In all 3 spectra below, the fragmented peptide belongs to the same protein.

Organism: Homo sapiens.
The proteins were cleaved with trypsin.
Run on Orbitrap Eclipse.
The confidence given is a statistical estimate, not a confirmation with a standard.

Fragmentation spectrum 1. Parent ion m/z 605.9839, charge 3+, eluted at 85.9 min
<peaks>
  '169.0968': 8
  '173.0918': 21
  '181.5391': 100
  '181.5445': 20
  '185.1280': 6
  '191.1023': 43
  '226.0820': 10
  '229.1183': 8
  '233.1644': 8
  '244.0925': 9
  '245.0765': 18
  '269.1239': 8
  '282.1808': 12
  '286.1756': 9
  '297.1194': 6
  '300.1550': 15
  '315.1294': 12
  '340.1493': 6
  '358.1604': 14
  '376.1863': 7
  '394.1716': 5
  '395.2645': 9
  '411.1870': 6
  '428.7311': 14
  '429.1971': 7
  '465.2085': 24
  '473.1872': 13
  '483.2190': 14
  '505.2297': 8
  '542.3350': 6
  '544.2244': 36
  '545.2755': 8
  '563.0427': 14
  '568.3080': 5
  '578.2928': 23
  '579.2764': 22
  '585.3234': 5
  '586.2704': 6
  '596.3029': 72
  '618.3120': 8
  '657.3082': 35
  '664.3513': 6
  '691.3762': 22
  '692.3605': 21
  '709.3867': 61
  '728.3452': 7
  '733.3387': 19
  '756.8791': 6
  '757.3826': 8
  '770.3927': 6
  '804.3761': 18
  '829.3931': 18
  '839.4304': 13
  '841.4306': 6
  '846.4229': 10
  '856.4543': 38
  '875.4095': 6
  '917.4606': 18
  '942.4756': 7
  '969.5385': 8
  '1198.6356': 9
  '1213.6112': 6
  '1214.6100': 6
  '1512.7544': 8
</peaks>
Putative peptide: ENAPAIIFIDEIDAIAT [99%]
Ions assigned: 169.10 internal-AP | 173.09 y2-H2O | 185.13 internal-AI | 191.10 y2 | 226.08 b2-H2O | 229.12 internal-ID | 244.09 b2 | 245.08 internal-DE | 282.18 internal-PAI | 286.18 y3-H2O | 297.12 b3-H2O | 300.16 internal-IDA | 315.13 b3 | 340.15 internal-IDE-H2O | 358.16 internal-IDE | 376.19 internal-FID | 394.17 b4-H2O | 395.26 internal-PAII | 429.20 internal-EIDA | 465.21 b5-H2O | 473.19 internal-DEID | 483.22 b5 | 505.23 internal-FIDE | 542.34 internal-PAIIF | 568.31 a6 | 578.29 b6-H2O | 579.28 b6-NH3 | 585.32 y6-H2O | 596.30 b6 | 691.38 b7-H2O | 692.36 b7-NH3 | 709.39 b7 | 829.39 y8-H2O | 839.43 b8-NH3 | 856.45 b8 | 942.48 y9-H2O | 969.54 b9 | 1213.61 b11 | 1214.61 b11+i | 1512.75 b14

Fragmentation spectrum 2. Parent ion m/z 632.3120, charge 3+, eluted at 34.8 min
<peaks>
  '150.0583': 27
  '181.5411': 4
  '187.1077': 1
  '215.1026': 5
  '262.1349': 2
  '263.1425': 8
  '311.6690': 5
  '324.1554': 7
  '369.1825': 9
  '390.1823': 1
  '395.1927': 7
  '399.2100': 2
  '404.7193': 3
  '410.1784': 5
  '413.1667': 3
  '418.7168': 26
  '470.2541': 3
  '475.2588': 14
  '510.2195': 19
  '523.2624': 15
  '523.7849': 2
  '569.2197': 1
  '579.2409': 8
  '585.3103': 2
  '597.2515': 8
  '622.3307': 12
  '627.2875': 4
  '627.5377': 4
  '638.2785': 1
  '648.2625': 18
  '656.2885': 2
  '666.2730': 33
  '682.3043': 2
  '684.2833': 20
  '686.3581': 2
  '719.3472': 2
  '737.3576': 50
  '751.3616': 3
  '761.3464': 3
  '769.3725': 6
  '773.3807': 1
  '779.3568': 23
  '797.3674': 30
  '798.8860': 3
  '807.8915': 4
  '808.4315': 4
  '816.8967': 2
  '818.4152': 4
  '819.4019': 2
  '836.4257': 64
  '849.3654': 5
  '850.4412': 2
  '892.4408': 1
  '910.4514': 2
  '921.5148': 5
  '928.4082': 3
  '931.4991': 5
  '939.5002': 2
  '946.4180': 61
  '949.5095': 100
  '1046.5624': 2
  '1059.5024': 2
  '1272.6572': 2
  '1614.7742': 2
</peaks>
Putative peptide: HSNALVDVLPPEADSSIM [99%]
Ions assigned: 150.06 y1 | 187.11 internal-VD-CO | 215.10 internal-VD | 262.13 b5^2 | 263.14 y2 | 311.67 b6^2 | 324.16 internal-PPE | 369.18 b7^2 | 395.19 internal-PPEA | 410.18 b4 | 413.17 internal-PEAD | 418.72 b8^2 | 475.26 b9^2 | 510.22 internal-PPEAD | 523.26 b5 | 523.78 b10^2 | 597.25 internal-PPEADS | 622.33 b6 | 719.35 b7-H2O | 737.36 b7 | 773.38 b15^2 | 807.89 b16-H2O^2 | 808.43 a8 | 816.90 b16^2 | 818.42 b8-H2O | 819.40 b8-NH3 | 836.43 b8 | 849.37 y8 | 921.51 a9 | 928.41 y9-H2O | 931.50 b9-H2O | 946.42 y9 | 949.51 b9 | 1046.56 b10 | 1059.50 y10 | 1272.66 b12 | 1614.77 b16-H2O

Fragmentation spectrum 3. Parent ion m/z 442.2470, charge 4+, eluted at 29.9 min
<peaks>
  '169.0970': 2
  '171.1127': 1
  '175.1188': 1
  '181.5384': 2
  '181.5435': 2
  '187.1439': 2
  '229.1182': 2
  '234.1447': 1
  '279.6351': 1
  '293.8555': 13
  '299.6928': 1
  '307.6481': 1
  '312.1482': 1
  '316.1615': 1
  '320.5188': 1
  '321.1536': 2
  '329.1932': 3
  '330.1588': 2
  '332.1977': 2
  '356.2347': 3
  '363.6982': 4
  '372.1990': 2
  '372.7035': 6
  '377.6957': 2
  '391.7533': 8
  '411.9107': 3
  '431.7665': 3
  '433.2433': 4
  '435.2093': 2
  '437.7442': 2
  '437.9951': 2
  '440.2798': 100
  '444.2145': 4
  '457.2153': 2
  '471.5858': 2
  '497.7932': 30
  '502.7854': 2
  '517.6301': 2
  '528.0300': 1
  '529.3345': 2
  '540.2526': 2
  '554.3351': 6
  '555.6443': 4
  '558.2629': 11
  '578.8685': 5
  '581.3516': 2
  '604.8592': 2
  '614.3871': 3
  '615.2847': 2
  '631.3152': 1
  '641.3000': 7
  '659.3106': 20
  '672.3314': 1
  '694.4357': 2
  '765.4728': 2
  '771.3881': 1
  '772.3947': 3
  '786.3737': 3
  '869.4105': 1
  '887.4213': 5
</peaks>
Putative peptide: TNRADTLDPALLRPGR [99%]
Ions assigned: 169.10 internal-PA | 175.12 y1 | 229.12 internal-LD | 279.64 b5^2 | 293.86 y8^3 | 299.69 y5^2 | 321.15 b6-H2O^2 | 329.19 y3 | 330.16 b6^2 | 332.20 y9^3 | 356.23 y6^2 | 372.20 b3 | 377.70 b7-H2O^2 | 391.75 y7^2 | 431.77 y8-NH3^2 | 435.21 b8-H2O^2 | 437.74 precursor-H2O^4 | 438.00 precursor-NH3^4 | 440.28 y8^2 | 444.21 b8^2 | 457.22 internal-NRAD | 497.79 y9^2 | 517.63 y14^3 | 540.25 b5-H2O | 554.34 y10^2 | 555.64 y15^3 | 558.26 b5 | 581.35 y5-NH3 | 604.86 y11^2 | 631.32 a6 | 641.30 b6-H2O | 659.31 b6 | 694.44 y6-NH3 | 765.47 y7-NH3 | 772.39 b7 | 869.41 b8-H2O | 887.42 b8

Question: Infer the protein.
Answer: 26S proteasome regulatory subunit 6B (PSMC4, P43686).

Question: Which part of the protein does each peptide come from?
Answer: HSNALVDVLPPEADSSIM (135-152), ENAPAIIFIDEIDAIAT (256-272), TNRADTLDPALLRPGR (311-326).

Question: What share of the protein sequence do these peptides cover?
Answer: Coverage: 51 of 418 residues, 12%.